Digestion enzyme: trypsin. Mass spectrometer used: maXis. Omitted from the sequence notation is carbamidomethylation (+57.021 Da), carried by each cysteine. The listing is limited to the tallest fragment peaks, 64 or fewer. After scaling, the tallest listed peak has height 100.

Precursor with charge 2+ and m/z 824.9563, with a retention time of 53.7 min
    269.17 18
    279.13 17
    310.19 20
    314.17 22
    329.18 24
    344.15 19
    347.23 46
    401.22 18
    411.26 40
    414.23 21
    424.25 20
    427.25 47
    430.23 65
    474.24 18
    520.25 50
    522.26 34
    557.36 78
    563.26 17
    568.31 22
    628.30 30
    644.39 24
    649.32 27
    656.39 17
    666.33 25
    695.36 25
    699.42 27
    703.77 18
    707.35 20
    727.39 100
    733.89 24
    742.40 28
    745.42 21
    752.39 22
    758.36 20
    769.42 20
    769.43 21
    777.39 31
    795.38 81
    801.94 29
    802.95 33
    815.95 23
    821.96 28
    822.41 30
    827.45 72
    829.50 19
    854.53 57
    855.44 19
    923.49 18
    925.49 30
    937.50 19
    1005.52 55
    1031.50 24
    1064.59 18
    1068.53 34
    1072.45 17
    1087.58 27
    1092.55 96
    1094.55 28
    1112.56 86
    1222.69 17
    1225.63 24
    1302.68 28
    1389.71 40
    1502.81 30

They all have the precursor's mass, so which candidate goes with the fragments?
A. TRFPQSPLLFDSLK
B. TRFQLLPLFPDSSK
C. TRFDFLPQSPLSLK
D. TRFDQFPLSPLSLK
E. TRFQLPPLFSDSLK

D, TRFDQFPLSPLSLK. Matched b and y ions per candidate: 5 for A, 1 for B, 10 for C, 12 for D and 5 for E.

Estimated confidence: 0.99
What each peak is: 347.23 [y3], 557.36 [y5], 644.39 [y6], 854.53 [y8], 520.25 [b4], 795.38 [b6], 1005.52 [b8], 1092.55 [b9], 1302.68 [b11], 1389.71 [b12], 695.36 [b12(2+)], 1502.81 [b13], 815.95 [precursor-H2O(2+)], 411.26 [int LSPL]